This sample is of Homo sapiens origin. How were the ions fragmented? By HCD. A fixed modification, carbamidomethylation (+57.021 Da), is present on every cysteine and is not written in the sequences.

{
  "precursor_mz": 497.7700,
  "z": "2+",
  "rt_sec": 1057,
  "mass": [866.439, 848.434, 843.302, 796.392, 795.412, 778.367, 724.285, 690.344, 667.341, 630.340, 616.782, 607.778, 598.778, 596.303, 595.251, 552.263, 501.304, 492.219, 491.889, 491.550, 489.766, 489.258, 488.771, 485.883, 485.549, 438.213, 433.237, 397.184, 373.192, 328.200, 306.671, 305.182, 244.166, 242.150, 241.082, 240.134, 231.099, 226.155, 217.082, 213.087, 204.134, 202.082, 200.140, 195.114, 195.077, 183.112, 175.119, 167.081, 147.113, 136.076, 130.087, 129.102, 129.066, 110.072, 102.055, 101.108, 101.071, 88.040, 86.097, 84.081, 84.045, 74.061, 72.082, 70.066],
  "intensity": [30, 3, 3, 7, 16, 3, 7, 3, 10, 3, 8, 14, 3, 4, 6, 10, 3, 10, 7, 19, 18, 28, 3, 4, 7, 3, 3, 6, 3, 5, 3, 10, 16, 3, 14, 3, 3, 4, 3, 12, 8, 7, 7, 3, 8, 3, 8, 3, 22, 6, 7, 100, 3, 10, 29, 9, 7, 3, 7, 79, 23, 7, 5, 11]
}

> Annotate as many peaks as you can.
- 74.061: immonium T
- 84.045: immonium Q-NH3
- 84.081: immonium K-NH3
- 101.071: immonium Q
- 101.108: a1+
- 129.102: y1-H2O+
- 130.087: y1-NH3+
- 136.076: immonium Y
- 147.113: y1+
- 183.112: b2-NH3+
- 200.140: b2+
- 204.134: y2+
- 305.182: y3+
- 328.200: b3+
- 433.237: y4+
- 488.771: p-H2O++
- 489.258: p-NH3++
- 596.303: y5+
- 667.341: y6+
- 778.367: y7-NH3+
- 795.412: y7+
- 848.434: b8+
- 866.439: y8+

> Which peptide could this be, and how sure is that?
KAQAYQTGK (confidence 99%)